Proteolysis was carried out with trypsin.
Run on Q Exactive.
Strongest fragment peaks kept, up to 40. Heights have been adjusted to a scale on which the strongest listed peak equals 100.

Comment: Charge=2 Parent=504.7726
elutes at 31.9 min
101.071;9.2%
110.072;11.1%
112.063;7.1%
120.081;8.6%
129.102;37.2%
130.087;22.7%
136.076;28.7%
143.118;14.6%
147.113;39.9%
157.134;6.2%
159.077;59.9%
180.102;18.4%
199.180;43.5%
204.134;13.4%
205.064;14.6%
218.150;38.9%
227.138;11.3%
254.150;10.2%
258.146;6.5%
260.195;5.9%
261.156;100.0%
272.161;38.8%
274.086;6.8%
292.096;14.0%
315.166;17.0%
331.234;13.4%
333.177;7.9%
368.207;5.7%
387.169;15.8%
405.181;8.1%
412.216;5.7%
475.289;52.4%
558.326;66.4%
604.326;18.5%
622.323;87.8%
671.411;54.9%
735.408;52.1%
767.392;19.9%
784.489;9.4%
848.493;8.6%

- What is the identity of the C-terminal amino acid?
  Lysine [K].

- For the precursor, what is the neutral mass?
  With 1.00728 as the proton mass, (m/z − 1.00728) × 2 = 1007.531 Da.

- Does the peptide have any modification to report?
  No, none.

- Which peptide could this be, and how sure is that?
  GAIYGTIEGK
Confidence: confident, 99%
Other candidates: -

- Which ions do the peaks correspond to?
  101.071: a2
129.102: y1-H2O
130.087: y1-NH3
136.076: Imm-Y
147.113: y1
204.134: y2
315.166: y3-H2O
333.177: y3
604.326: y6
767.392: y7
Further peaks fit a co-eluting peptide: SALIM[Oxidation]GSIAK (2+), giving b2 159.077, y2 218.150, b3 272.161, y3 331.234, y5 475.289, y6 622.323, y7 735.408, y8 848.493